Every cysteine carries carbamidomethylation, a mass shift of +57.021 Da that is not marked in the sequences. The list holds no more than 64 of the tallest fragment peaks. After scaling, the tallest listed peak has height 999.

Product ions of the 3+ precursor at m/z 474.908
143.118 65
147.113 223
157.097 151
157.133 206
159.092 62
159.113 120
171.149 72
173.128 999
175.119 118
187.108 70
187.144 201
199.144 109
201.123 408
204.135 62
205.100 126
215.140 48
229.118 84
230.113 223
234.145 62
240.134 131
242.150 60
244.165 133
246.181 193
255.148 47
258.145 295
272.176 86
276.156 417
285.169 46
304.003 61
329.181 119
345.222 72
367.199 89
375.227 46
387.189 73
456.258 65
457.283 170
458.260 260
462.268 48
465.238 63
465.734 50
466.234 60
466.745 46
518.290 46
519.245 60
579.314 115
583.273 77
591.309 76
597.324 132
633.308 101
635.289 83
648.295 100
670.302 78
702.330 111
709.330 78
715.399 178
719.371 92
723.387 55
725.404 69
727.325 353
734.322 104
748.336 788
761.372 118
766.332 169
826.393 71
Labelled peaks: 727.325 is y7; 258.145 is b2; 147.113 is y1; 597.324 is b5; 240.134 is b2-H2O; 579.314 is b5-H2O; 367.199 is y3; 670.302 is y6; 583.273 is y5; 387.189 is b3; 826.393 is y8; 187.108 is y2-NH3; 204.135 is y2; 466.234 is b4-H2O
Candidate sequences:
1. EKEPIVGSTDYGK: secure
PTMs: none | Theoretical neutral mass: 1421.7038 Da | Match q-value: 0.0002 | Observed mass: 1421.702 Da | Residues whose order the peaks leave open: E1-K2, P4-I5, T9-D10

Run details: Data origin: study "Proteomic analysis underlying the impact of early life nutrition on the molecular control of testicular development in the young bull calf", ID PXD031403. Taxon: Bos taurus. Holstein bull calves were fed a high or moderate plane of nutrition for the first 12 weeks of life. Testes parenchyma proteomes were compared to see how early life nutrition affects testicular development. Recorded for this sample: material: testes parenchyma. Digestion: trypsin. Peptides were fragmented with HCD and the spectra were recorded on Q Exactive.